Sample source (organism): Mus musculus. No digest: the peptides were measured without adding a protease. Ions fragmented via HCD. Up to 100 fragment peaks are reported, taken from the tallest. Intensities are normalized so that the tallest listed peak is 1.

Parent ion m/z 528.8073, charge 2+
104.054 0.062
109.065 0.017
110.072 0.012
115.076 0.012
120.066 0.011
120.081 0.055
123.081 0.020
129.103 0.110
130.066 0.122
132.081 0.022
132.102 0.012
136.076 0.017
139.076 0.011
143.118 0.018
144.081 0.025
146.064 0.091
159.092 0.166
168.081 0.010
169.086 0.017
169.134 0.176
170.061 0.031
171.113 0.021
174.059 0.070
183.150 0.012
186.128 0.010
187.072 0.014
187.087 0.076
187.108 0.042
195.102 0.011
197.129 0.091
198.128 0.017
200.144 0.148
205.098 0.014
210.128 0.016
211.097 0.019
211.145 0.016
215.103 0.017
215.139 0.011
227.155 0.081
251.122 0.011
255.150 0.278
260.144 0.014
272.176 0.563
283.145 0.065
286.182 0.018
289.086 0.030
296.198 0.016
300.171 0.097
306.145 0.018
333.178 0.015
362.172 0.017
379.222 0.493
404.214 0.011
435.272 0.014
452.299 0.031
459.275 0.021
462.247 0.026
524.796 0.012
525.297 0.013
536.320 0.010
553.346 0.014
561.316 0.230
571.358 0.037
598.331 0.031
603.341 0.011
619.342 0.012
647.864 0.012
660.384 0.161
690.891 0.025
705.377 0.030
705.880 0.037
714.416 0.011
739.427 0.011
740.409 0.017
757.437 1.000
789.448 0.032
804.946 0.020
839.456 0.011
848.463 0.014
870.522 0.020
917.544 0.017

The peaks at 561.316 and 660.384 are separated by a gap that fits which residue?
With a residue mass of 99.068, valine (V) matches the gap of 99.068.

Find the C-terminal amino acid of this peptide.
Tryptophan (W)

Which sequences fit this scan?
1) WLPVVRTW | 99%

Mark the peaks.
| m/z | ion |
|---|---|
| 159.092 | W immonium |
| 169.134 | internal PV-28 |
| 183.150 | internal LP-28 |
| 187.087 | y1-18 |
| 197.129 | internal PV |
| 205.098 | y1 |
| 211.145 | internal LP |
| 272.176 | a2 |
| 296.198 | internal PVV |
| 300.171 | b2 |
| 306.145 | y2 |
| 379.222 | y6^2+ |
| 452.299 | internal PVVR |
| 462.247 | y3 |
| 553.346 | internal PVVRT |
| 561.316 | y4 |
| 660.384 | y5 |
| 739.427 | y6-18 |
| 740.409 | y6-17 |
| 757.437 | y6 |
| 870.522 | y7 |

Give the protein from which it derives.
Phosphoglycerate mutase 1 (Pgam1, Q9DBJ1), residues 78 to 85.

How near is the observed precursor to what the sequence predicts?
Theoretical m/z = 528.8031, thus error = +8.0 ppm.